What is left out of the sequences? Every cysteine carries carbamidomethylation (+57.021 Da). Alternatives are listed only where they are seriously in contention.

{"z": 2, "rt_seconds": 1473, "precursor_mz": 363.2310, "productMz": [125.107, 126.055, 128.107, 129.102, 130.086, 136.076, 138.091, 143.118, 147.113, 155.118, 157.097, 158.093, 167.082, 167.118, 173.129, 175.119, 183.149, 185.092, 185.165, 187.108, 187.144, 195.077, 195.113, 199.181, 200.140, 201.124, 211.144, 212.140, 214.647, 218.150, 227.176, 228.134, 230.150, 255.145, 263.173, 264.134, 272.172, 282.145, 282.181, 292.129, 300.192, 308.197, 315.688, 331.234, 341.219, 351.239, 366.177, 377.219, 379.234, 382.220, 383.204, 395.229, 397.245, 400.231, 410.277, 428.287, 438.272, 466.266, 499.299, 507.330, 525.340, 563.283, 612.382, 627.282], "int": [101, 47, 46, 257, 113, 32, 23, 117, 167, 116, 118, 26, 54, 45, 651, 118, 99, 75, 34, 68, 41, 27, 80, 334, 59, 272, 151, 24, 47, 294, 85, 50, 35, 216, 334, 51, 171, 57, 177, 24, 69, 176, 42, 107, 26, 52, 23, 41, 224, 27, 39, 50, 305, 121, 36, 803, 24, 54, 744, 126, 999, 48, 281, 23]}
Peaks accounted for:
129.102 → y1-H2O
130.086 → y1-NH3
147.113 → y1
157.097 → int SP-CO
167.082 → int SP-H2O
167.118 → int PP-CO
173.129 → a2
183.149 → int PL-CO
185.092 → int SP
195.113 → int PP
200.140 → y2-H2O
201.124 → b2
211.144 → int PL
214.647 → y4^2
218.150 → y2
263.173 → y5^2
264.134 → int SPP-H2O
282.145 → int SPP
282.181 → int PLA
308.197 → int PPL
331.234 → y3
377.219 → b4-H2O
379.234 → int PPLA
395.229 → b4
410.277 → y4-H2O
428.287 → y4
525.340 → y5
Putative peptide: LSPPLAK
Probability correct: 99%
Other candidates: -
Formula: C34H60N8O9; Share of listed intensity explained: 60%; Bond coverage: 5 of 6; Neutral mass: 724.447 Da; Residues the ladder does not order: L1-S2

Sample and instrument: The study covers Sulfurospirillum multivorans and Sulfurospirillum cavolei NBRC 109482. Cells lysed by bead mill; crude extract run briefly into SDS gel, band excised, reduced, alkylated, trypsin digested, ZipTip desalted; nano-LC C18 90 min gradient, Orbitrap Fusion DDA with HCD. Experimental condition: material: cells; extract: crude extract, short SDS gel cleanup. The peptides come from proteins digested with trypsin. How were the spectra acquired? On Orbitrap Fusion, using HCD.